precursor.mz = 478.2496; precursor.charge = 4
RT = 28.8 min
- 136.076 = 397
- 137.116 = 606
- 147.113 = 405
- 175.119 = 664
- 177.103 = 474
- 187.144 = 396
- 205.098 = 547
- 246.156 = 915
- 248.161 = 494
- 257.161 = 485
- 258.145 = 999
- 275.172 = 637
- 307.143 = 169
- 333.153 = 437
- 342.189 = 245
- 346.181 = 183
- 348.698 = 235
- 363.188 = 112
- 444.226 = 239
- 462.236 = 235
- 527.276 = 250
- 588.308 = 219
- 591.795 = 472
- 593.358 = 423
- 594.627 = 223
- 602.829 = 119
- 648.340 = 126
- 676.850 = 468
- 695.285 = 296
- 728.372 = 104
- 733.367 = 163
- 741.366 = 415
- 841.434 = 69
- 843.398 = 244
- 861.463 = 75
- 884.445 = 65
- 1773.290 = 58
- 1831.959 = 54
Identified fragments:
  175.119 y1 +R
  348.698 y5++
  527.276 y8++ +EID
  591.795 y9++ +E
  648.340 y10++ +I
  676.850 y11++ +G
  741.366 y12++ +E
  594.627 y15+++ +DGK
Interpretation: KDGKEGIEEIDRHVER 99%
Modifications: none; Share of listed intensity explained: 22%; Backbone bonds with an ion: 8 of 15; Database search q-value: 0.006; Source protein: Pre-mRNA-splicing factor 38B (Prpf38b, Q80SY5); Organism: Mus musculus; Measured neutral mass: 1908.969 Da

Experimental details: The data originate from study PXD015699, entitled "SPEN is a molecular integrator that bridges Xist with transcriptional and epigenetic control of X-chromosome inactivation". This sample is of Mus musculus origin. Sample conditions: material: nuclear extract; extract: GFP-trap immunoprecipitate. Enzymatic digestion was performed using trypsin. Measured on Q Exactive HF-X (HCD).